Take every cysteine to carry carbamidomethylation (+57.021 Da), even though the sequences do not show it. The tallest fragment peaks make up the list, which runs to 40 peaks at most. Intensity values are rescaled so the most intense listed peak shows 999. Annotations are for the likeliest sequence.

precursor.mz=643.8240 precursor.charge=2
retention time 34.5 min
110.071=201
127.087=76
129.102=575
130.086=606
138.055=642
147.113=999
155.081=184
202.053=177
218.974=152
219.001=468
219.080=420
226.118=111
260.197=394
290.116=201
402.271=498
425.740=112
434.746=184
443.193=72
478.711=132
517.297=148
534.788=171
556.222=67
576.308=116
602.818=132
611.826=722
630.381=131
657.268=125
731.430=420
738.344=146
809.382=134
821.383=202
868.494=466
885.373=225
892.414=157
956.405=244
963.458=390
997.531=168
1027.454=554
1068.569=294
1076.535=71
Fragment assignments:
147.113 y1
260.197 y2
402.271 y4
517.297 y5
630.381 y6
731.430 y7
868.494 y8
434.746 y8(2+)
997.531 y9
1068.569 y10
534.788 y10(2+)
219.080 b2
290.116 b3
556.222 b5
657.268 b6
885.373 b8
443.193 b8(2+)
956.405 b9
478.711 b9(2+)
1027.454 b10
129.102 y1-H2O
130.086 y1-NH3
425.740 y8-H2O(2+)
155.081 b2-CH4SO
226.118 b3-CH4SO
821.383 b8-CH4SO
892.414 b9-CH4SO
963.458 b10-CH4SO
1076.535 b11-CH4SO
611.826 precursor-CH4SO(2+)
110.071 imm H
Candidate: AM(ox)AEHTIDAAIK
Conf.: confident, 99%
Alternatives: none
Modified residues: oxidation on M2
Precursor mass error: -0.1 ppm
Matched intensity: 82%
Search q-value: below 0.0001
Order not shown by the fragments: A1-M2

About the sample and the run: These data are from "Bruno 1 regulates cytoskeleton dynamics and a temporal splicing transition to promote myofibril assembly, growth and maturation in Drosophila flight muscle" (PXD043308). The sample material stems from Drosophila melanogaster. Dissected flight muscle (30 flies per sample) processed with iST kit (trypsin); peptides separated on 25 cm C18 nanoLC column, 100 min gradient; Q Exactive HF, data-dependent top-10 acquisition, label-free. Sample conditions: material: flight muscle. The sample was digested using trypsin. Spectra were acquired by HCD fragmentation; the instrument was Q Exactive HF.